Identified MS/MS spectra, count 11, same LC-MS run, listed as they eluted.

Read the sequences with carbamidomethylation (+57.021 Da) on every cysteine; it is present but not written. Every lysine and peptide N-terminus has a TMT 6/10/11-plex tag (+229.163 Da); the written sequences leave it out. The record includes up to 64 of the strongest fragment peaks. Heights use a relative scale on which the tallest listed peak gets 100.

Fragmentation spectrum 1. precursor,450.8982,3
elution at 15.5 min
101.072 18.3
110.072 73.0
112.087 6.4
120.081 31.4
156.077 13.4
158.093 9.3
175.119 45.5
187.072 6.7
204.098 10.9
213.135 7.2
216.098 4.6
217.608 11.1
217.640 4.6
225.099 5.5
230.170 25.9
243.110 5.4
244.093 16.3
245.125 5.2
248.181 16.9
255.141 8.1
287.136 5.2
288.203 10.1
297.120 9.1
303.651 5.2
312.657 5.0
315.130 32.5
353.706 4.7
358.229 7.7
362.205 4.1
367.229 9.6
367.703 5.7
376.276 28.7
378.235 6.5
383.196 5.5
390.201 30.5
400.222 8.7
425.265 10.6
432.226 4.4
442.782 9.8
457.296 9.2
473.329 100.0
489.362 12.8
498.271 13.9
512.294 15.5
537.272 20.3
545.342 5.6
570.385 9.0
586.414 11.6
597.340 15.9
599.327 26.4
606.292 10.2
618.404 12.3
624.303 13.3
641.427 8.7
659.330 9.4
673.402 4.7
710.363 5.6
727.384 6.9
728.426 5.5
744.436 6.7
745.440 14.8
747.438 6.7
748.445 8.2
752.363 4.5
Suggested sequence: CFSQSSHLR (99%)
Peak assignments: {"imm. H": 110.07, "y1": 175.12, "imm. F": 120.08, "b1": 390.20, "y5": 599.33, "tag ion": 230.17, "b2": 537.27, "imm. Q": 101.07, "y4": 512.29, "b3": 624.30, "y3": 425.27, "b3-H2O": 606.29, "y2": 288.20, "y1-NH3": 158.09, "y3^2+": 213.14, "y6": 727.38, "imm. R-NH3": 112.09, "y6-NH3": 710.36, "b4": 752.36, "a1": 362.21}

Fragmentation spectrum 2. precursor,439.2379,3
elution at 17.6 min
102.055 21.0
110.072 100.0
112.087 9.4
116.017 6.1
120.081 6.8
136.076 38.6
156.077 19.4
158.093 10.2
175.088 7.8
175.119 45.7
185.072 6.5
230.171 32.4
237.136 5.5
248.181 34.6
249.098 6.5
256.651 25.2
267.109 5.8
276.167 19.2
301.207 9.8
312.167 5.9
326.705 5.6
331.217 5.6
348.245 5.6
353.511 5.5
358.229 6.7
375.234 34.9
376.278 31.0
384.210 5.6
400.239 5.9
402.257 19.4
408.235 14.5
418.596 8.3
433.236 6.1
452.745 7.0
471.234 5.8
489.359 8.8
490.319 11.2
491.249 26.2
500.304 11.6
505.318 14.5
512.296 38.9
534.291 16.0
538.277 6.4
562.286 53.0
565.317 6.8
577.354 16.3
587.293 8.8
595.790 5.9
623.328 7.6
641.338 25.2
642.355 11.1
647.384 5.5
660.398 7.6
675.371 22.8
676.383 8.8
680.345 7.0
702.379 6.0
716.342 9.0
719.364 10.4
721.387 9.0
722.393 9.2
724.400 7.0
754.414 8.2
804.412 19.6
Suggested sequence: TCALEHVTR (99%)
Peak assignments: {"imm. H": 110.07, "b3": 562.29, "y1": 175.12, "y4": 512.30, "y3": 375.23, "tag ion": 230.17, "b2": 491.25, "y4^2+": 256.65, "y5": 641.34, "b4": 675.37, "imm. E": 102.06, "b5": 804.41, "y2": 276.17, "a3": 534.29, "y1-NH3": 158.09, "imm. R-NH3": 112.09, "y6": 754.41, "y5-H2O": 623.33, "int. EH-H2O": 249.10, "p-H2O^3+": 433.24, "y5-H2O^2+": 312.17, "b6^2+": 471.23, "int. EH": 267.11, "b1": 331.22, "int. HV": 237.14}

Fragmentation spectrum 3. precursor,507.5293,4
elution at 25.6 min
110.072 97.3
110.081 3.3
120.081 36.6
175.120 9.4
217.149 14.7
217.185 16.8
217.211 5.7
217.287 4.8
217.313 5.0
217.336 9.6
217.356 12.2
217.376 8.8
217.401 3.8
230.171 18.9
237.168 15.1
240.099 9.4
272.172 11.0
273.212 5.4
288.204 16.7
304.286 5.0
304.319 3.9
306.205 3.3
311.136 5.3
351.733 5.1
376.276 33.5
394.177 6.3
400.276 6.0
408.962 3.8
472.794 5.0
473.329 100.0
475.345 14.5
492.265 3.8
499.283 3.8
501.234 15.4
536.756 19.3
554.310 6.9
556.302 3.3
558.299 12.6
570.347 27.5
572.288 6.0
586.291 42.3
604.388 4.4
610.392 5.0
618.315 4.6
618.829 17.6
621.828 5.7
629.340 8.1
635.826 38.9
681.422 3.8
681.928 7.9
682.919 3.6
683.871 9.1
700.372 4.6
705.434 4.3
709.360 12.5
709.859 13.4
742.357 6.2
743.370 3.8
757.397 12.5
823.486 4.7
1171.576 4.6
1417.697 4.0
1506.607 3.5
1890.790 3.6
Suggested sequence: RENPCDAVVFHPK (99%)
Peak assignments: {"y2": 473.33, "imm. H": 110.07, "b8^2+": 586.29, "b9^2+": 635.83, "imm. F": 120.08, "y1": 376.28, "b7^2+": 536.76, "tag ion": 230.17, "b6^2+": 501.23, "y2^2+": 237.17, "b10^2+ 13C": 709.86, "b10^2+": 709.36, "y3": 610.39, "b8": 1171.58}

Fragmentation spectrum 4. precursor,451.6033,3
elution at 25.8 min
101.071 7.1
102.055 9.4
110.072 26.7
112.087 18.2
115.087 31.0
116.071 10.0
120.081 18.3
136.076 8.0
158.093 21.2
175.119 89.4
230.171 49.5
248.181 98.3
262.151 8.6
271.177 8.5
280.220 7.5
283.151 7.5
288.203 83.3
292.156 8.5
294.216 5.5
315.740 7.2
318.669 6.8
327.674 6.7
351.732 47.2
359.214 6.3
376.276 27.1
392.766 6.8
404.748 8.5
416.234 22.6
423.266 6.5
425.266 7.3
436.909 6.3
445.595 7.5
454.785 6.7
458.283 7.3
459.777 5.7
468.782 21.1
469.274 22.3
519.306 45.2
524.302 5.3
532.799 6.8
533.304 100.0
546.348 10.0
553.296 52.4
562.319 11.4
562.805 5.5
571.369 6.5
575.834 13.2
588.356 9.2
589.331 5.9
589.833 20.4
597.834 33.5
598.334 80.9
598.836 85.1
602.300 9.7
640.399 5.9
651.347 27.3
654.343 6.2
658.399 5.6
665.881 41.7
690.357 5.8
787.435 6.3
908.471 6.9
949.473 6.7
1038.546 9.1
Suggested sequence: KDFSELR (99%)
Peak assignments: {"b5^2+": 533.30, "y1": 175.12, "y2": 288.20, "tag ion": 230.17, "b2^2+": 351.73, "y5": 651.35, "y1-NH3": 158.09, "b4^2+": 468.78, "imm. F": 120.08, "imm. R-NH3": 112.09, "imm. E": 102.06, "y2-NH3": 271.18, "p-H2O^3+": 445.60, "b3^2+": 425.27, "b4-H2O^2+": 459.78, "b1^2+": 294.22, "b5-H2O^2+": 524.30}

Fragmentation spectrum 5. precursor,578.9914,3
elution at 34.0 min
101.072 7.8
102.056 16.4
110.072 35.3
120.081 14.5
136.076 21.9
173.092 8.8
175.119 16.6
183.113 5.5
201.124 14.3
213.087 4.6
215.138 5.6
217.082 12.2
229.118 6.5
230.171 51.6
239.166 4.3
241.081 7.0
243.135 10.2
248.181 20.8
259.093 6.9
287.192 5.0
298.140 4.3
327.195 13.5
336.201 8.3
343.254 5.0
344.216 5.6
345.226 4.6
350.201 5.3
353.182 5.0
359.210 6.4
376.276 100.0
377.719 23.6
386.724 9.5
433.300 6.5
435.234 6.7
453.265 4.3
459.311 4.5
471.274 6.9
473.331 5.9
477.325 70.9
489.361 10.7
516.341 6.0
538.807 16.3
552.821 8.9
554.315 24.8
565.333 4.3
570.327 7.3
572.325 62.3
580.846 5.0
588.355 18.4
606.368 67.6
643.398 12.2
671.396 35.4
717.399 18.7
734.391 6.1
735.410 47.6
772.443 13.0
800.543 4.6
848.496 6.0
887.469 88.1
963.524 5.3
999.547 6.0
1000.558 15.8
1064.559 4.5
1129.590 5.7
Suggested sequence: GPSTVTDLEETK (99%)
Peak assignments: {"y1": 376.28, "b7": 887.47, "y2": 477.33, "y3": 606.37, "b4": 572.33, "tag ion": 230.17, "y4": 735.41, "b5": 671.40, "b4-H2O": 554.32, "y4-H2O": 717.40, "y3-H2O": 588.36, "imm. E": 102.06, "b8": 1000.56, "int. TV": 201.12, "b6": 772.44, "int. TD": 217.08, "a5": 643.40, "int. LE": 243.14, "int. EE-H2O": 241.08, "int. EE": 259.09, "b3": 471.27, "int. DL": 229.12, "y5": 848.50, "b9": 1129.59, "int. LE-CO": 215.14, "int. TV-H2O": 183.11, "y6": 963.52, "b1": 287.19, "y2-H2O": 459.31, "b3-H2O": 453.27, "y2^2+": 239.17}

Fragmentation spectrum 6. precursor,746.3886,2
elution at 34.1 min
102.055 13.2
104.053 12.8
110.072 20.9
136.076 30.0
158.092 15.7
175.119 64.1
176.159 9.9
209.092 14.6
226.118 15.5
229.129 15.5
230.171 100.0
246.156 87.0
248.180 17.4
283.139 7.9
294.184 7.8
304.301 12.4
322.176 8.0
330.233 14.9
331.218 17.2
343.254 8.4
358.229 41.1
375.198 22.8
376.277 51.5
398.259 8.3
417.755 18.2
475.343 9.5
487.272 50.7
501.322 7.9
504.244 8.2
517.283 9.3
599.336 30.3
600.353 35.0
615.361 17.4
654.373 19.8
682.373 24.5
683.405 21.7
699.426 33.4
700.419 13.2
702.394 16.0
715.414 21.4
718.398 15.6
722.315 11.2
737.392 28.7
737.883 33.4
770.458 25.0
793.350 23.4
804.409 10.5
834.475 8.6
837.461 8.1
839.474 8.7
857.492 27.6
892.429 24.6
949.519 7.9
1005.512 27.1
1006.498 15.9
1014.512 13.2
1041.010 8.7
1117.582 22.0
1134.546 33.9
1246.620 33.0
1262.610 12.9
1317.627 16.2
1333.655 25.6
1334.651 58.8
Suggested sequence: QELVASMEEAR (99%)
Peak assignments: {"tag ion": 230.17, "y2": 246.16, "y1": 175.12, "b2": 487.27, "b1": 358.23, "b3": 600.35, "y10": 1134.55, "p-NH3^2+": 737.88, "b4": 699.43, "b9": 1246.62, "p-H2O^2+": 737.39, "b6": 857.49, "y9": 1005.51, "b5": 770.46, "y8": 892.43, "y7": 793.35, "y3": 375.20, "b8": 1117.58, "y1-NH3": 158.09, "y2-NH3": 229.13, "a1": 330.23, "imm. E": 102.06, "imm. M": 104.05, "y6": 722.32, "b6-H2O": 839.47, "y4": 504.24}

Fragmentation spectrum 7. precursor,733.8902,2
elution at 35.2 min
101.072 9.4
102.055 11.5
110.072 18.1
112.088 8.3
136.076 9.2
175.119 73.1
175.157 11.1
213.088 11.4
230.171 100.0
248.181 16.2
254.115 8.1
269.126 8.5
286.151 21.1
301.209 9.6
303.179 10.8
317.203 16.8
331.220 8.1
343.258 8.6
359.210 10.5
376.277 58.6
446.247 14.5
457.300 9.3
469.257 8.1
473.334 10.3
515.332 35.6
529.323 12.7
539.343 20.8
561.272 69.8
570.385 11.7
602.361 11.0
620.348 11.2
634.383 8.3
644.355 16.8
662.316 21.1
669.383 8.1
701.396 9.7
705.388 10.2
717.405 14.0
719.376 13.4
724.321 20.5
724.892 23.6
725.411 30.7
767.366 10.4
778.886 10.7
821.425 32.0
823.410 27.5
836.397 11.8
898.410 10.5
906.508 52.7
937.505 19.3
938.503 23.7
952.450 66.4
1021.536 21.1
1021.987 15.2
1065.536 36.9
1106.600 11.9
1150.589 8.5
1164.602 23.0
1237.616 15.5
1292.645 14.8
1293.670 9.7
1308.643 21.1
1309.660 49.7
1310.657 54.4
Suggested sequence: SEDYVELVQR (99%)
Peak assignments: {"tag ion": 230.17, "y1": 175.12, "b3": 561.27, "b6": 952.45, "y7": 906.51, "b7": 1065.54, "y4": 515.33, "b5": 823.41, "p-H2O^2+": 724.89, "b8": 1164.60, "y2-NH3": 286.15, "y8": 1021.54, "b1": 317.20, "b2": 446.25, "imm. E": 102.06, "y2": 303.18, "imm. Q": 101.07, "imm. Y": 136.08, "y9": 1150.59, "imm. R-NH3": 112.09}

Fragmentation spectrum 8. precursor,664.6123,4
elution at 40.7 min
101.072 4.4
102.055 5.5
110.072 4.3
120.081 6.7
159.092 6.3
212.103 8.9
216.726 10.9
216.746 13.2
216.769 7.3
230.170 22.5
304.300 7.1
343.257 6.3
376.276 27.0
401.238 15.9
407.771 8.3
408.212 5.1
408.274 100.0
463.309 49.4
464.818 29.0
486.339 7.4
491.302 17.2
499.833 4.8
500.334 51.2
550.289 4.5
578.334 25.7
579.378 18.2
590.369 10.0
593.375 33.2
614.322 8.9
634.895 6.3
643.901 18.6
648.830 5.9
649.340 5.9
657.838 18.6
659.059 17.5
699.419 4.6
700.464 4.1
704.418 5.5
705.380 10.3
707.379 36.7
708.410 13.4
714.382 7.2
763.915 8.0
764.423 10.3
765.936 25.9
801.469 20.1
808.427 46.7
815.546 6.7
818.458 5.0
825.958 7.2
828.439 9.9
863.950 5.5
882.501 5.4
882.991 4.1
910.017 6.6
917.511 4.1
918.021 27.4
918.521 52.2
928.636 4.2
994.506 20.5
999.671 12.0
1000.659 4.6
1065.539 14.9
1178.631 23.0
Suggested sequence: SSLATMAHAQSLVEAQPNVDK (99%)
Peak assignments: {"y1": 376.28, "tag ion": 230.17, "y5": 801.47, "b11^2+": 657.84, "y2": 491.30, "y5^2+": 401.24, "b12-H2O^2+": 705.38, "b13^2+ 13C": 764.42, "y3": 590.37, "b14^2+": 828.44, "b10^2+": 614.32, "b13^2+": 763.92, "b12^2+": 714.38, "b11-H2O^2+": 648.83, "y4": 704.42, "imm. E": 102.06, "b15^2+": 863.95, "b9^2+": 550.29, "imm. Q": 101.07, "imm. H": 110.07, "y14^2+": 882.99}

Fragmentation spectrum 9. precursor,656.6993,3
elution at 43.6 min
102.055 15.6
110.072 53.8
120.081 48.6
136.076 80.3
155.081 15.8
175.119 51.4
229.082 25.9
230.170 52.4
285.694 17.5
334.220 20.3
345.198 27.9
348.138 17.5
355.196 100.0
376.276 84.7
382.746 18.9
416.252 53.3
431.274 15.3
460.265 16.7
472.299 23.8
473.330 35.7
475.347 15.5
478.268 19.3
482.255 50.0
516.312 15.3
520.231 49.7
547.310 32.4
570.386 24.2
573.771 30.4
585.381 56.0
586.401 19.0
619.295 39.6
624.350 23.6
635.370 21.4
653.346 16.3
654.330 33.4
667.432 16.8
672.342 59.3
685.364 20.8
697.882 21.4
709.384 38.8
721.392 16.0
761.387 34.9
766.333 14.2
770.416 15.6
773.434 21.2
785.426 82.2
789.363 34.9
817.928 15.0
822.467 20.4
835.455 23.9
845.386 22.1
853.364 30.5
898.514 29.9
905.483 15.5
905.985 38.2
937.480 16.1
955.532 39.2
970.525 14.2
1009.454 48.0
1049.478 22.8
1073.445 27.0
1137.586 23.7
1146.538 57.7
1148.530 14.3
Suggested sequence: KEDSISEFLSQAR (90%)
Peak assignments: {"b3^2+": 416.25, "tag ion": 230.17, "y1": 175.12, "imm. F": 120.08, "y10": 1137.59, "b7^2+": 624.35, "b8^2+": 697.88, "y8": 937.48, "y6": 721.39, "imm. E": 102.06, "b5^2+": 516.31}
Apparently also in the isolation window: DPETLLGYSM[Oxidation]VGCQR, 3+, precursor 657.66. Ions: y4 520.23, y5 619.30, b4 672.34, y6 766.33, b5 785.43, y7 853.36, b6 898.51, b7 955.53, y9 1073.45

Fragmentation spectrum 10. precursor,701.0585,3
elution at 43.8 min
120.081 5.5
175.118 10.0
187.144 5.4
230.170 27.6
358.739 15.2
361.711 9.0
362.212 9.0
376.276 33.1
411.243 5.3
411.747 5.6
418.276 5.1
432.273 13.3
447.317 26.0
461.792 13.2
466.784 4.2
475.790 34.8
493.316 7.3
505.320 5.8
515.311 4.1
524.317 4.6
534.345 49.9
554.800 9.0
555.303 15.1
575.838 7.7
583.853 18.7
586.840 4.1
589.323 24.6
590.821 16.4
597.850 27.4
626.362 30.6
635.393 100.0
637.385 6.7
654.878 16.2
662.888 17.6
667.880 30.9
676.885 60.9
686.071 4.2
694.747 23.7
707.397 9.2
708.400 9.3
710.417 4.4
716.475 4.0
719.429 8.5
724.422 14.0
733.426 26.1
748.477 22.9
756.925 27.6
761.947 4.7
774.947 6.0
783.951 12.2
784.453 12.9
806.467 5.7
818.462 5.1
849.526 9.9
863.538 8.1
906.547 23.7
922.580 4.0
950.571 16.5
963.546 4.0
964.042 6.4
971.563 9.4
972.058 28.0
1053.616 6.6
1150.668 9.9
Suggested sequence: MLDPEKPQLGMIDR (90%)
Peak assignments: {"b7-H2O^2+": 626.36, "tag ion": 230.17, "y11^2+": 756.93, "b3": 589.32, "b10^2+": 784.45, "y1": 175.12, "y10^2+": 708.40, "b13^2+": 964.04, "b6^2+": 586.84}

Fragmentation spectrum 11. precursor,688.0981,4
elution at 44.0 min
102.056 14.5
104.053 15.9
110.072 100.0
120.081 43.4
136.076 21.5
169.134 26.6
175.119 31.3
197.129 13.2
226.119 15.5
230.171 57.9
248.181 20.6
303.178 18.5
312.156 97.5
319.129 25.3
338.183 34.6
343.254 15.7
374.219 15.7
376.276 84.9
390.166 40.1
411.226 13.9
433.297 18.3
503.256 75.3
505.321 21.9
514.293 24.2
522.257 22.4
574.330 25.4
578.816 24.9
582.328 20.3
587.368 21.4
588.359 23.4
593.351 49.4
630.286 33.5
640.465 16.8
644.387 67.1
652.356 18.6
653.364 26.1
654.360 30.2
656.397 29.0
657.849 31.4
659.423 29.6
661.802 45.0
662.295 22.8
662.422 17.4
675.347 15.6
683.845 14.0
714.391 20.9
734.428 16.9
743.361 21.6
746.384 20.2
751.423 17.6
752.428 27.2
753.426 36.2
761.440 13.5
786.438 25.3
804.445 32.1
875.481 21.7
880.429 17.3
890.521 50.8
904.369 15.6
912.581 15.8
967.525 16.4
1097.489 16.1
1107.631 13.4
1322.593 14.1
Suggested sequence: LAFTLDHETGLPQGCHIYEYR (99%)
Peak assignments: {"imm. H": 110.07, "tag ion": 230.17, "b6": 890.52, "y10^2+": 661.80, "imm. F": 120.08, "y2": 338.18, "y4": 630.29, "b10^2+": 657.85, "y1": 175.12, "b8^2+": 578.82, "b7^2+": 514.29, "imm. Y": 136.08, "b11^2+": 714.39, "y6": 880.43, "y8": 1097.49, "b1": 343.25, "imm. E": 102.06, "y10": 1322.59, "p-NH3^4+": 683.85}

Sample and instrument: Taxonomy: Rattus norvegicus. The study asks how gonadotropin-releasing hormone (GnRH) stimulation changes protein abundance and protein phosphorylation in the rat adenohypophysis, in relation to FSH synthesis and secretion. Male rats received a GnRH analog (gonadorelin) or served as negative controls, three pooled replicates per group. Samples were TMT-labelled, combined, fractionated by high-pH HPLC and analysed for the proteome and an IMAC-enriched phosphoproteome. The sample: material: adenohypophysis; multiplexed conditions: negative control and GnRH (gonadorelin) treated. The digestion used trypsin. Fragmentation: HCD; instrument: Q Exactive HF.